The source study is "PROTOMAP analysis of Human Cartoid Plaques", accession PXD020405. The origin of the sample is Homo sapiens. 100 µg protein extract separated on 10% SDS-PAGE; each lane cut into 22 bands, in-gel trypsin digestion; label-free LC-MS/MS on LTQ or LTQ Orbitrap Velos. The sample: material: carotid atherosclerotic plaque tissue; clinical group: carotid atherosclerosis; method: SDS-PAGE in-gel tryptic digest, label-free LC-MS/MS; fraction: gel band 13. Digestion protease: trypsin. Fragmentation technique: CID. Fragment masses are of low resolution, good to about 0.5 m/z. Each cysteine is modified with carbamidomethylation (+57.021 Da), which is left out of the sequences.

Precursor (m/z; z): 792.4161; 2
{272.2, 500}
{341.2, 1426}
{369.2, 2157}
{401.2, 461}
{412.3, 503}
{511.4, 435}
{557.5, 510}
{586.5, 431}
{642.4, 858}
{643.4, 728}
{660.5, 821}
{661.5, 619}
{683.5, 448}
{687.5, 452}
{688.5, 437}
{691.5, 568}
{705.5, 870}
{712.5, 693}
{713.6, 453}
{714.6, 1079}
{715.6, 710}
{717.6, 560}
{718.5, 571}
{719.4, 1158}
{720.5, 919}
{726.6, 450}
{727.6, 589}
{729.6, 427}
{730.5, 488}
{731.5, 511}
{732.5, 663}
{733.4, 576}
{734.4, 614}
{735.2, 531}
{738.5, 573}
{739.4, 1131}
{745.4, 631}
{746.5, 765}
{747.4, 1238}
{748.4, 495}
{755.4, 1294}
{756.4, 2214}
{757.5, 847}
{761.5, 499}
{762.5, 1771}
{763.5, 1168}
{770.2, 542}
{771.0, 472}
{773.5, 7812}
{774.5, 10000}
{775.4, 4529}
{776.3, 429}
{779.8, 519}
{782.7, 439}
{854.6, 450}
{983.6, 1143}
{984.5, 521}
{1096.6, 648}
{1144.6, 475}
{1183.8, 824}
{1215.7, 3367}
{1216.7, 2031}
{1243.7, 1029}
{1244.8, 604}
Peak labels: 341.2: y3+, 412.3: y4+, 511.4: y5+, 739.4: y7+, 854.6: y8+, 983.6: y9+, 1096.6: y10+, 1183.8: y11+, 714.6: y13++, 401.2: b3+, 730.5: b6+, 1243.7: b11+, 719.4: b13++, 705.5: y13-H2O++, 712.5: b6-H2O+, 1144.6: a10+, 1215.7: a11+, 984.5: y9+ isotope, 1244.8: b11+ isotope
ID: [Formyl]-KPFSIEDVEVAPPK
Assignment confidence: very low
Competing matches: K[Formyl]PFSIEDVEVAPPK [very low]
These differ only in where the modification sits.
Observed mass: 1582.818 Da